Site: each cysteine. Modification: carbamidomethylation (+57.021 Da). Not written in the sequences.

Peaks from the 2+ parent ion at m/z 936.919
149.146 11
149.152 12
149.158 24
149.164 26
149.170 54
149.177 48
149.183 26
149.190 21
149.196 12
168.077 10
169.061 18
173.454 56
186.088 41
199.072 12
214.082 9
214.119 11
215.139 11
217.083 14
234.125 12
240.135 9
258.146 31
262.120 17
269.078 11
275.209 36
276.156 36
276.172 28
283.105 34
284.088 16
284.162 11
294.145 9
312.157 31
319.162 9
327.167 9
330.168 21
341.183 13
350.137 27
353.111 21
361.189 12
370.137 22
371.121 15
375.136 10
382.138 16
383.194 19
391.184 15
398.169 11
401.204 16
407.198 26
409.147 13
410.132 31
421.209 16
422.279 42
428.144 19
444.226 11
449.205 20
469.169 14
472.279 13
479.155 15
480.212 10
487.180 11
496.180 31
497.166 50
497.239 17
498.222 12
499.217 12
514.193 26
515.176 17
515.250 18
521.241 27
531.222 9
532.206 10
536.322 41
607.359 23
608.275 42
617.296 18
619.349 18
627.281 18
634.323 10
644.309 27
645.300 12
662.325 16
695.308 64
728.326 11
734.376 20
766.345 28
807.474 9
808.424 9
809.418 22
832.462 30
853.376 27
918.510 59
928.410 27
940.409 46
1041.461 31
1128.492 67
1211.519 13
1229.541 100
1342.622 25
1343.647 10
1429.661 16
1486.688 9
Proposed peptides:
1) QGNSGSITSTSSASSNMEK	confident
Molecular formula: C71H121N23O34S; Intensity explained: 37%; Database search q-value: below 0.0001; Source protein: Complement resistance protein TraT (HMPREF0397_0203, D5RAG8); Location: 186-204; Organism: Fusobacterium nucleatum
Fragment assignments: y12 = 1229.54; y11 = 1128.49; y6 = 695.31; y9 = 940.41; y5 = 608.28; b2 = 186.09; y2 = 276.16; b3-17 = 283.11; y2-18 = 258.15; y10 = 1041.46; y7 = 766.35; p-17^2+ = 928.41; y8 = 853.38; y4 = 521.24; b7 = 644.31; b6-17 = 514.19; y3 = 407.20; y13 = 1342.62; b4-17 = 370.14; b2-17 = 169.06; b7-17 = 627.28; y14 = 1429.66; y12-18 = 1211.52; b8-17 = 728.33; b2-18 = 168.08; int NME = 375.14; y15 = 1486.69; b6 = 531.22

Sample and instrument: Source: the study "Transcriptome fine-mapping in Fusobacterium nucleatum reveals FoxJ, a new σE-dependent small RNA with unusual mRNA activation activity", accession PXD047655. The analysed material came from Fusobacterium nucleatum subsp. nucleatum ATCC 23726. Sample conditions: strain: ATCC 23726; material: cells; genome: NZ_CP028109.1. Protein cleavage by trypsin. The instrument was Orbitrap Fusion, and the fragmentation method was HCD.